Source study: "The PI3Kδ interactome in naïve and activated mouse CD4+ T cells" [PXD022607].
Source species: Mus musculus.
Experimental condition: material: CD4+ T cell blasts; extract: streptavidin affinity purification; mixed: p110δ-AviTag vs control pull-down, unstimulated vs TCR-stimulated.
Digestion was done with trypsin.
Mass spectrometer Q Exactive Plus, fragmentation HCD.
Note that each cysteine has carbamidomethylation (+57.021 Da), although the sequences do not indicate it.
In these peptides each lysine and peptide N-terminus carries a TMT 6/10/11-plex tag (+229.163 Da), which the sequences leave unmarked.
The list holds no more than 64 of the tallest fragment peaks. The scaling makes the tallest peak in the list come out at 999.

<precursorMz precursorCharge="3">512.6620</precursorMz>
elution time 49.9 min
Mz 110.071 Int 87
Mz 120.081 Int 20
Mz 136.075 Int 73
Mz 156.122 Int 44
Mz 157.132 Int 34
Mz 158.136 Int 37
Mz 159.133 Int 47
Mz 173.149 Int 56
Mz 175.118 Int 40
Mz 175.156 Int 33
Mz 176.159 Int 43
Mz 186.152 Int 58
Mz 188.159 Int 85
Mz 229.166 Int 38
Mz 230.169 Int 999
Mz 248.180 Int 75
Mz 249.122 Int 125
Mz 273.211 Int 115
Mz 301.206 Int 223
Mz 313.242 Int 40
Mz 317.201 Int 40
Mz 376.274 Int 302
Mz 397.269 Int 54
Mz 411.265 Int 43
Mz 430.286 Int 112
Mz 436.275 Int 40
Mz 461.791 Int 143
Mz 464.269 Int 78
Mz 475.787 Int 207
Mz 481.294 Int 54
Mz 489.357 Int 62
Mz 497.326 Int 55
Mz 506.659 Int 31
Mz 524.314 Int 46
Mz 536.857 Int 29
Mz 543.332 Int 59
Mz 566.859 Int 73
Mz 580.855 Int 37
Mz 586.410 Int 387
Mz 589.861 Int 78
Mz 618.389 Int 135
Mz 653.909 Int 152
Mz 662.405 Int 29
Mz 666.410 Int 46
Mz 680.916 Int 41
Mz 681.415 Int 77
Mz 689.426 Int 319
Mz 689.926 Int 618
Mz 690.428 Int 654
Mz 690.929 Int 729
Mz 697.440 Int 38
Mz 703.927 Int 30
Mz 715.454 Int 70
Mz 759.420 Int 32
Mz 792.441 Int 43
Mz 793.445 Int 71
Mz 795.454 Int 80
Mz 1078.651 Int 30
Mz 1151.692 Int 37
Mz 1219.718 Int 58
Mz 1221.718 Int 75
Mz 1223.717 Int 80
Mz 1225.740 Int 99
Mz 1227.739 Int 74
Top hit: AYKEPLK - high
Modified residues: only the fixed ones; Calculated mass: 1534.9691 Da; Precursor error: -3.2 ppm; Bond coverage: 6 of 6; Order taken from the database: none
Matched peaks:
  230.169 whole tag
  586.410 y3
  376.274 y1
  301.206 b1
  475.787 b4^2
  618.389 y6^2
  273.211 a1
  464.269 b2
  136.075 imm Y
  715.454 y4
  489.357 y2
  524.314 b5^2
  411.265 b3^2
  436.275 a2
  697.440 y4-H2O
  580.855 b6^2
  506.659 parent-H2O^3
  536.857 y5^2